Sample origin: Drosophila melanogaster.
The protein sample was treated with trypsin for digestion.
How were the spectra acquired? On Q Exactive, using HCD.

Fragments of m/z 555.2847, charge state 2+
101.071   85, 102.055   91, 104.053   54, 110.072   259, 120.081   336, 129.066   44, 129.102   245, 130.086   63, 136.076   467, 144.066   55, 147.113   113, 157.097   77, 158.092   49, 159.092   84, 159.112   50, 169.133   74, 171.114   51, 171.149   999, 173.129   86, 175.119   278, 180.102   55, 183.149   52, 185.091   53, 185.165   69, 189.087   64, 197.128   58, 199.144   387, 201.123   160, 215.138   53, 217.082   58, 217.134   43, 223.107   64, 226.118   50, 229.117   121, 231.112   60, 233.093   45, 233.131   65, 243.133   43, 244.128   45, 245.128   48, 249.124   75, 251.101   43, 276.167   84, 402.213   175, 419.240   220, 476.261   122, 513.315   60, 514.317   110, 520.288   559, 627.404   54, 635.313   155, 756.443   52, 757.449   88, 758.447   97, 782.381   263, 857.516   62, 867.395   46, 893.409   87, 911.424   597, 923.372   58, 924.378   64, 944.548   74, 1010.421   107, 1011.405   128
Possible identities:
  VVEFDTPFR (firm)
Modified residues: none
Monoisotopic mass: 1108.5553 Da
Precursor error: -0.4 ppm
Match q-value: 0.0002
Source protein: FACT complex subunit spt16 (dre4, Q8IRG6)
Residues: 800-808
Species: Drosophila melanogaster
Measured neutral mass: 1108.555 Da
Annotated peaks:
- 175.119: y1
- 419.240: y3
- 520.288: y4
- 635.313: y5
- 782.381: y6
- 911.424: y7
- 199.144: b2
- 158.092: y1-NH3
- 402.213: y3-NH3
- 893.409: y7-H2O
- 171.149: a2
- 189.087: internal DT-CO
- 201.123: internal VE-CO
- 217.082: internal DT
- 217.134: internal PF-CO
- 229.117: internal VE
- 245.128: internal PF
- 102.055: immonium E
- 120.081: immonium F